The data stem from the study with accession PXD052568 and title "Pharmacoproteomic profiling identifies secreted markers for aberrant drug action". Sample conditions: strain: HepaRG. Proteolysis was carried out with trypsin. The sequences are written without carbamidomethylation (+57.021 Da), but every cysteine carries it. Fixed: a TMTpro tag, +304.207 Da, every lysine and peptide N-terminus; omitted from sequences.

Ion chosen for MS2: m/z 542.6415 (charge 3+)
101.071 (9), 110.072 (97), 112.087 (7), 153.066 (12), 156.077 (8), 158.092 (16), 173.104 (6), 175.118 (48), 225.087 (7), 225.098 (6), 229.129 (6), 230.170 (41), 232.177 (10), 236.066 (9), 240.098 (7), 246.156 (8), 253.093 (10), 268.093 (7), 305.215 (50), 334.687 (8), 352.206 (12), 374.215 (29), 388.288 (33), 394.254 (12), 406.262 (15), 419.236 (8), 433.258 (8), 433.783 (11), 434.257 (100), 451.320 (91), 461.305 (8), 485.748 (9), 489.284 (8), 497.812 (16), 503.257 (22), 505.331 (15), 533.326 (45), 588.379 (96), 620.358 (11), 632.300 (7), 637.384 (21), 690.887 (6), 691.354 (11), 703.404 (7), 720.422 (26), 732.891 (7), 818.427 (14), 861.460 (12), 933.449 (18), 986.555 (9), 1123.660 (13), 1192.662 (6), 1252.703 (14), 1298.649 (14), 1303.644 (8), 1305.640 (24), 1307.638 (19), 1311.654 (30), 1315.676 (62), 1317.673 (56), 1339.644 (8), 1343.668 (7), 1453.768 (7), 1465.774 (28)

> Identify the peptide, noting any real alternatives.
EKQEEQAR
P(correct): 0.99

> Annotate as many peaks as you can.
| m/z | ion |
|---|---|
| 175.118 | y1 |
| 246.156 | y2 |
| 374.215 | y3 |
| 503.257 | y4 |
| 632.300 | y5 |
| 1192.662 | y7 |
| 434.257 | b1 |
| 433.783 | b2^2 |
| 497.812 | b3^2 |
| 1123.660 | b4 |
| 1252.703 | b5 |
| 690.887 | b6^2 |
| 158.092 | y1-17 |
| 229.129 | y2-17 |
| 406.262 | a1 |
| 101.071 | Imm-Q |
| 112.087 | Imm-R-17 |
| 305.215 | tag ion |

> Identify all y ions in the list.
y1, y2, y3, y4, y5 and y7.

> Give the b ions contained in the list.
b1, b2, b3, b4, b5 and b6.